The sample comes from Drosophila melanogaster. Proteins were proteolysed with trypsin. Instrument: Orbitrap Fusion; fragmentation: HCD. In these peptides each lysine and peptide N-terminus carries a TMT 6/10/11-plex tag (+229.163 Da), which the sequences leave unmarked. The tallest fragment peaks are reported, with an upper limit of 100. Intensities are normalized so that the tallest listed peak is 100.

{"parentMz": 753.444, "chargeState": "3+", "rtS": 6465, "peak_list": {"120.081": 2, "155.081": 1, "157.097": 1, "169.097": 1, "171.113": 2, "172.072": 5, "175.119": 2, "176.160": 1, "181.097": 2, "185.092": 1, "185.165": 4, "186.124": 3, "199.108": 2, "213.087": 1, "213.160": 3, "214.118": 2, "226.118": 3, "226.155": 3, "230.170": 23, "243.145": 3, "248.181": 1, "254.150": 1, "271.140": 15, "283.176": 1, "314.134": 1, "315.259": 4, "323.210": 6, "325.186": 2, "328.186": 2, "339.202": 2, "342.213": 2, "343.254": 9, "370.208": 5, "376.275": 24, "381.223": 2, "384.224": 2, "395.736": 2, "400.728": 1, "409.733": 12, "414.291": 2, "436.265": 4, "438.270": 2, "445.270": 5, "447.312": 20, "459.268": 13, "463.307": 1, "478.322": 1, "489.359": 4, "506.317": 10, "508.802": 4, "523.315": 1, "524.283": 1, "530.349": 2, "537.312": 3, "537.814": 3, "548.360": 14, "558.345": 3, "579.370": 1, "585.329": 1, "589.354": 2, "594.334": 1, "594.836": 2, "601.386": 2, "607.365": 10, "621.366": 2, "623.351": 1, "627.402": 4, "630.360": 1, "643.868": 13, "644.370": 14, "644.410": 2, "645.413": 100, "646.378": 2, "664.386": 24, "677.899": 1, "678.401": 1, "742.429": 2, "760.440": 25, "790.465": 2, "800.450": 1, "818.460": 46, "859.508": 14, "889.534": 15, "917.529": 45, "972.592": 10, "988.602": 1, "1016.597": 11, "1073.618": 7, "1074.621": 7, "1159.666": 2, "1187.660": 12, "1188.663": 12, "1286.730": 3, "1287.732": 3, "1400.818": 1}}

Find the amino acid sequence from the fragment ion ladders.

Precursor (3+) at m/z 753.444: neutral mass 2257.310 Da.

Reading the y ions from the C-terminus, with water plus a proton (19.018) as the start:
y1 376.275: +357.257 = K(+229.16)
y2 447.312: +71.037 = A
y3 548.360: +101.048 = T
y4 645.413: +97.053 = P
y5 760.440: +115.027 = D
y6 859.508: +99.068 = V
y7 972.592: +113.084 = L/I
Step from the final y ion to the whole peptide (MH+): 1285.73 = unidentified residues

With a proton (1.007) as the starting point, the b ladder from the N-terminus reads:
b1 343.254: +342.247 = L/I with the terminal +229.16
b2 506.317: +163.063 = Y
b3 607.365: +101.048 = T
b4 664.386: +57.021 = G
b6 818.460: +154.074 = a gap (could be G + P, in either order)
b7 917.529: +99.069 = V
b8 1016.597: +99.068 = V
b9 1073.618: +57.021 = G
b10 1187.660: +114.042 = N
b11 1286.730: +99.070 = V

From these steps alone: LYTG[154.074]VVGNVLVDPTAK. Leu and Ile weigh the same, so both are written L.

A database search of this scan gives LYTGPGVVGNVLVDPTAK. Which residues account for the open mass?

PG accounts for the 154.074 gap (calc. 154.074).
Its calculated mass is 2257.309 Da, and the precursor gives 2257.310.

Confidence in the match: very strong
Assigned peaks: 155.08 is internal-GP, 157.10 is internal-GV, 171.11 is internal-PT-CO, 172.07 is internal-GN, 181.10 is internal-PT-H2O, 185.09 is internal-DP-CO, 185.17 is internal-VL-CO, 186.12 is internal-NV-CO, 199.11 is internal-PT, 213.09 is internal-DP, 213.16 is internal-VL, 214.12 is internal-NV, 230.17 is tag ion, 254.15 is internal-PGV, 271.14 is internal-VGN, 314.13 is internal-DPT, 315.26 is a1, 323.21 is y4++, 328.19 is internal-LVD, 343.25 is b1, 370.21 is internal-VVGN, 376.28 is y1, 384.22 is internal-GNVL, 447.31 is y2, 478.32 is a2, 506.32 is b2, 524.28 is internal-PGVVGN, 530.35 is y3-H2O, 548.36 is y3, 579.37 is a3, 589.35 is b3-H2O, 607.37 is b3, 627.40 is y4-H2O, 645.41 is y4, 646.38 is b4-H2O, 664.39 is b4, 742.43 is y5-H2O, 760.44 is y5, 790.47 is a6, 800.45 is b6-H2O, 818.46 is b6, 859.51 is y6, 889.53 is a7, 917.53 is b7, 972.59 is y7, 988.60 is a8, 1016.60 is b8, 1073.62 is b9, 1074.62 is b9 13C, 1159.67 is a10, 1187.66 is b10, 1188.66 is b10 13C, 1286.73 is b11, 1287.73 is b11 13C